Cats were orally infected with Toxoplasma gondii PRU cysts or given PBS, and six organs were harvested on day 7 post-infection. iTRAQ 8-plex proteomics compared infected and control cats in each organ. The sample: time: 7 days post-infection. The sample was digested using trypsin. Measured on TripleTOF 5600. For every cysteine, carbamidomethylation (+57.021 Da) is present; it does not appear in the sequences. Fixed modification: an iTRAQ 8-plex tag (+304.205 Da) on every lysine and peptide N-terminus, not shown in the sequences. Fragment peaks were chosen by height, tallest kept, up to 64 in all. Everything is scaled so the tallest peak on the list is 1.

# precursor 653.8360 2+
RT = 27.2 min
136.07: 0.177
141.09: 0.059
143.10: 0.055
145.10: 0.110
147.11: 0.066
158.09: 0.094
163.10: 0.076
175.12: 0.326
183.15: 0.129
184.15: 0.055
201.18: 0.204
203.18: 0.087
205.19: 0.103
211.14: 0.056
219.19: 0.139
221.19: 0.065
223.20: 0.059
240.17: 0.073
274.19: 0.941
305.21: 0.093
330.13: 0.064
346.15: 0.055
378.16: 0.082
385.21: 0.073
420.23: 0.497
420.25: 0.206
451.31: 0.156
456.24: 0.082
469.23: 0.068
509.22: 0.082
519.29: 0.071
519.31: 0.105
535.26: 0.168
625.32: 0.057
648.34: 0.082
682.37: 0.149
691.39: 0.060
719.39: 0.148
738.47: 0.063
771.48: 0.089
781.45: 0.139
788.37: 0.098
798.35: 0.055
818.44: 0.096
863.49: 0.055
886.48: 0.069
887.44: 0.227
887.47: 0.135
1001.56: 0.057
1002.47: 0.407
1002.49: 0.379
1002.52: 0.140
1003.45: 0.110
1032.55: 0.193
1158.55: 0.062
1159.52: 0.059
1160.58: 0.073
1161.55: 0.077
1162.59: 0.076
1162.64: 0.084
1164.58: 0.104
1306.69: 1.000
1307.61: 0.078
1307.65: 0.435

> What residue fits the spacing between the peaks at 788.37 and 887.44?
Spacing 99.07 -> valine (V), residue mass 99.07.

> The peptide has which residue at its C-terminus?
The residue is arginine (R).

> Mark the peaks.
y1 (175.12), y5 (625.32), y6 (788.37), y7 (887.44), b1 (420.23), b2 (519.31), b3 (682.37), b4 (781.45), y1-NH3 (158.09), y3-NH3 (346.15), y4-NH3 (509.22), imm Y (136.07), tag ion (305.21)

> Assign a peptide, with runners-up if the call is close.
DVYVYGMR (high, 99%)

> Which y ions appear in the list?
y1, y5, y6 and y7.